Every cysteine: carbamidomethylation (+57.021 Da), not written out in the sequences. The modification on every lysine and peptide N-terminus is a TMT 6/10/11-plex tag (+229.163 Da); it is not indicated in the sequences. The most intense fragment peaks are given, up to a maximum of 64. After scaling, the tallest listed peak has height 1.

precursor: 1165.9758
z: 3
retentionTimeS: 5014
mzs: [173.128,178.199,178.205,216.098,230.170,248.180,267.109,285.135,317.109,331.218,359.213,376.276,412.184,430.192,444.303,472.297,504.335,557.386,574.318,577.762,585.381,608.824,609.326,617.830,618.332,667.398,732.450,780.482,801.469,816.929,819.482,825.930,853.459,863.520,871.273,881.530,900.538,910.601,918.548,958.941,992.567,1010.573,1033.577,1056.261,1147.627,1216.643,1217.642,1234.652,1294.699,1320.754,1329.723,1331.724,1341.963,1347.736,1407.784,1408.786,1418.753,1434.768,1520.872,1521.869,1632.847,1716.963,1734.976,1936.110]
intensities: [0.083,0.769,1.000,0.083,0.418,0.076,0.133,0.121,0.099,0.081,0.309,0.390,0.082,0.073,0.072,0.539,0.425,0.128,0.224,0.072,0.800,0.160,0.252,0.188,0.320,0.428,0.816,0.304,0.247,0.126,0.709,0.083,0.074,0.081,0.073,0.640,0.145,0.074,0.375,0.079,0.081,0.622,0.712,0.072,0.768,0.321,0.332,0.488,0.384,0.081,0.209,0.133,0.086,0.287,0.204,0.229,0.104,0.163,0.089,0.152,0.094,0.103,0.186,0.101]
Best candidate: ELLFSVDNSISQSIGGVILFHETLYQK
Probability: 99%
Not ruled out: nothing close
Molecular formula: C155[13C]8H257N35[15N]2O47
Theoretical neutral mass: 3494.9067 Da
Precursor mass error: -0.3 ppm
Backbone bonds with an ion: 21 of 26
Taxon: Mus musculus
Order not shown by the fragments: Q12-V17
What each peak is: y1+ = 376.28 | y2+ = 504.34 | y3+ = 667.40 | y4+ = 780.48 | y5+ = 881.53 | y6+ = 1010.57 | y7++ = 574.32 | y8+ = 1294.70 | y9+ = 1407.78 | y10+ = 1520.87 | b1+ = 359.21 | b2+ = 472.30 | b3+ = 585.38 | b4+ = 732.45 | b5+ = 819.48 | b6+ = 918.55 | b7+ = 1033.58 | b8+ = 1147.63 | b9+ = 1234.65 | b10+ = 1347.74 | b11+ = 1434.77 | y5-H2O+ = 863.52 | y6-H2O+ = 992.57 | y13-NH3+ = 1716.96 | b5-H2O+ = 801.47 | b6-H2O+ = 900.54 | b9-H2O+ = 1216.64 | b10-H2O+ = 1329.72 | a1+ = 331.22 | a2+ = 444.30 | a3+ = 557.39 | internal SQ = 216.10 | internal HE = 267.11 | internal FH = 285.14 | internal DNS = 317.11 | internal DNSI = 430.19 | whole tag = 230.17 | b9-H2O+ iso1 = 1217.64 | y9+ iso1 = 1408.79 | y10+ iso1 = 1521.87

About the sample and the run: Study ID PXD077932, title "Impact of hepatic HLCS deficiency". The sample was prepared from Mus musculus. Conditions of this sample: run type: fraction series; material: liver; genotype: Hlcs floxed; time: 24 h fasted; tmt mix: eGFP-injected control and iCre-injected Hlcs liver knockout; fraction: 12. Protein digestion was performed with trypsin. The peptide ions were fragmented by HCD; the mass spectrometer was Orbitrap Fusion Lumos.